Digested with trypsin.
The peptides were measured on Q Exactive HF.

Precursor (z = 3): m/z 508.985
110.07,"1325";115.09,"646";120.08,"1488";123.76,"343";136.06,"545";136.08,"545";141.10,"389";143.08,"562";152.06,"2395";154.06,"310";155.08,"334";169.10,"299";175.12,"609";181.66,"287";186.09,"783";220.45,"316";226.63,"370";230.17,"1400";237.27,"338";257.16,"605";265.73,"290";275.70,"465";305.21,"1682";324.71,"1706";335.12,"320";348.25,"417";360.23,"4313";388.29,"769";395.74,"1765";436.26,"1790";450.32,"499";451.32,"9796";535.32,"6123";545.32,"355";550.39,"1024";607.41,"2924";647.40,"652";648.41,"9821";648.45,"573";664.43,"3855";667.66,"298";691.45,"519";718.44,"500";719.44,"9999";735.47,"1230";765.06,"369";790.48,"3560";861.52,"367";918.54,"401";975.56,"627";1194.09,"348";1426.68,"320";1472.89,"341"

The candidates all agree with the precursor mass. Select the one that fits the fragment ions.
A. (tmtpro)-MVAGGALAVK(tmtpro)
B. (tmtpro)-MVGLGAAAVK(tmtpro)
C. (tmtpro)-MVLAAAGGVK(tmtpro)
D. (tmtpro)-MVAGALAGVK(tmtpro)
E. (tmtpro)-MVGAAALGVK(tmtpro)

Option C: (tmtpro)-MVLAAAGGVK(tmtpro). The matched b and y ions number 6 for A, 6 for B, 14 for C, 8 for D and 8 for E.

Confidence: 99%
Fragment annotation: 115.09 internal AA-CO, 143.08 internal AA, 186.09 internal AGG, 275.70 y2^2, 305.21 tag ion, 436.26 b1, 451.32 y1, 535.32 b2, 550.39 y2, 607.41 y3, 647.40 y4-NH3, 648.41 b3, 664.43 y4, 691.45 a4, 718.44 y5-NH3, 719.44 b4, 735.47 y5, 790.48 b5, 861.52 b6, 918.54 b7, 975.56 b8